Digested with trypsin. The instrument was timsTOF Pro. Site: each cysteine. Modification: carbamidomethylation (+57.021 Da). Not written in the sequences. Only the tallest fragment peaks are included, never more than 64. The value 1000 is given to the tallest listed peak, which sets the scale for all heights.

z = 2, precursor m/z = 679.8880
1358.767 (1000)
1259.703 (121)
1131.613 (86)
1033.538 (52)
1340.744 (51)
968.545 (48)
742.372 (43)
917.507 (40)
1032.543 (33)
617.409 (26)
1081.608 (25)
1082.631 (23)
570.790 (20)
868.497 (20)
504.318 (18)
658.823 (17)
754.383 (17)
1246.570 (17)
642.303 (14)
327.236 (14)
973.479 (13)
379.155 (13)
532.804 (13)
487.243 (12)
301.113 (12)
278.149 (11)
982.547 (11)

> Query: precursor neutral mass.
Neutral mass = 2 × (m/z − 1.00728) = 1357.761 Da.

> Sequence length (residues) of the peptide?
12 residues in total.

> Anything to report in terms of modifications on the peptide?
No.

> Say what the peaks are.
m/z 278.149: y(2)
m/z 301.113: internal DGQ
m/z 327.236: b(3)
m/z 504.318: y(4)
m/z 532.804: b(10)-NH3 2+
m/z 617.409: y(5)
m/z 742.372: b(7)
m/z 917.507: y(8)
m/z 968.545: b(9)
m/z 1032.543: y(9)
m/z 1081.608: b(10)
m/z 1131.613: y(10)
m/z 1259.703: y(11)
m/z 1358.767: p

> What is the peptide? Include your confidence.
VKVDGQDLLIMK, near certain

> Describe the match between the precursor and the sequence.
theoretical_mz=679.8892; error=-1.8 ppm.

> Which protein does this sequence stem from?
Co-chaperonin GroES (groES, B8H164), residues 75 to 86.

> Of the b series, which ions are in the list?
b3, b7, b9 and b10.

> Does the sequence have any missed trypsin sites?
Missed cleavages: 1; C-terminal to K2.